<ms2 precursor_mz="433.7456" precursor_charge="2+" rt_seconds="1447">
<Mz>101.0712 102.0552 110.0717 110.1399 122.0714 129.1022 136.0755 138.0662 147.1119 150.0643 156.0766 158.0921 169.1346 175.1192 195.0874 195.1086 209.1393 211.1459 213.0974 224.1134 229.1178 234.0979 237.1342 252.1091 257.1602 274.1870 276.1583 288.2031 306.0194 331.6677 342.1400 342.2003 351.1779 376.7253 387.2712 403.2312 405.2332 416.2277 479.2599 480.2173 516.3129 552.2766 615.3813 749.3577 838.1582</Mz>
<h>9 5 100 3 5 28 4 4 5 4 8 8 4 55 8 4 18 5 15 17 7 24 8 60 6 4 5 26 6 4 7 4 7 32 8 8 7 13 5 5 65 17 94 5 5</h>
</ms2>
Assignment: GGHVEIVR [99%]
PTMs: none; Elemental formula: C37H63N13O11; Bonds covered: 7 of 7; Source protein: Kinase D-interacting substrate of 220 kDa (KIDINS220, Q9ULH0); Location: 279-286; Residues whose order the peaks leave open: none
Interpreted peaks:
175.1192  y1
274.1870  y2
387.2712  y3
516.3129  y4
615.3813  y5
376.7253  y6 2+
405.2332  y7 2+
252.1091  b3
351.1779  b4
480.2173  b5
158.0921  y1-NH3
257.1602  y2-NH3
234.0979  b3-H2O
224.1134  a3
195.0874  int GH
209.1393  int HV-CO
229.1178  int VE
237.1342  int HV
342.2003  int VEI
479.2599  int HVEI
102.0552  Imm-E
110.0717  Imm-H

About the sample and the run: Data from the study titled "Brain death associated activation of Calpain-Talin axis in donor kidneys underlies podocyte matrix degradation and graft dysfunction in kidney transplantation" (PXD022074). Taxonomy: Homo sapiens. Recorded for this sample: run type: fraction series; material: kidney cortex biopsy, pooled; fraction: gel slice 05. The digesting enzyme was trypsin. Instrument: Q Exactive HF.